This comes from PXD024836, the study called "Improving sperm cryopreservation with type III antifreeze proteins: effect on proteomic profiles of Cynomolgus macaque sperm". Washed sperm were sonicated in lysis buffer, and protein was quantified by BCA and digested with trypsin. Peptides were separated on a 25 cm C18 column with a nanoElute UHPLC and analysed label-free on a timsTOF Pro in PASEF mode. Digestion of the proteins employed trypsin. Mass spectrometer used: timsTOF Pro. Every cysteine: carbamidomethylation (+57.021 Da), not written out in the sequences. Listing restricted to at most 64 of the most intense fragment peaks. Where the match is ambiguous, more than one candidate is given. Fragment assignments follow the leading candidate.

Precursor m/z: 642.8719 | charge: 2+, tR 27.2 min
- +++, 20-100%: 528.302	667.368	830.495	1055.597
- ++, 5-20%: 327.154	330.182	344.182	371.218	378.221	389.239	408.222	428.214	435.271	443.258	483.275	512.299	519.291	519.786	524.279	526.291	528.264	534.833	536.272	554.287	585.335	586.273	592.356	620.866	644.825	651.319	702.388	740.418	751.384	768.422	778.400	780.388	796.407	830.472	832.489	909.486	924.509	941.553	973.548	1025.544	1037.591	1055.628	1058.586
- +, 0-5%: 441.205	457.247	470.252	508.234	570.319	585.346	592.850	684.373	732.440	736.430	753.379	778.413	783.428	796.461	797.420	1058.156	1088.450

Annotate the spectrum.
389.239 is y3; 830.495 is y7; 1055.597 is y9; 528.302 is y9^2; 592.356 is y10^2; 783.428 is b7; 1025.544 is b9; 371.218 is y3-H2O; 1037.591 is y9-H2O; 519.291 is y9-H2O^2; 519.786 is y9-NH3^2; 441.205 is internal PQTN; 554.287 is internal PQTNL; 667.368 is internal PQTNLL

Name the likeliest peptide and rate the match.
TKPQTNLLELK
Match probability: 0.99

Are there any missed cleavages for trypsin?
The peptide contains none.